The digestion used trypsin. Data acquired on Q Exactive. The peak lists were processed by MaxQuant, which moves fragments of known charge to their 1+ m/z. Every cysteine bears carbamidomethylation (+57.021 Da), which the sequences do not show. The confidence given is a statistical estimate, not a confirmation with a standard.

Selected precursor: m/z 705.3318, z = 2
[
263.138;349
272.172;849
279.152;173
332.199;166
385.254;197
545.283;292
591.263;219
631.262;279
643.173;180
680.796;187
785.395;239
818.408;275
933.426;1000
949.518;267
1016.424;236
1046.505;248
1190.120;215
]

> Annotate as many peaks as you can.
272.172 y2 | 385.254 y3 | 545.283 y4 | 818.408 y6 | 933.426 y7 | 1046.505 y8

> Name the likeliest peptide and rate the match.
YEALDCLCIPR
Certainty: confident
Next best: none in contention

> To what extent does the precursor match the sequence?
Theory gives m/z 705.3312; the error is then +0.8 ppm.

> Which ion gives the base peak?
The identity of the m/z 933.426 peak is y7: the last 7 residues (DCLCIPR), charge 1+.

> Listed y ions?
y2, y3, y4, y6, y7 and y8.

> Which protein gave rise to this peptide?
Alpha-1-acid glycoprotein 2 (ORM2, P19652), residues 160 to 170.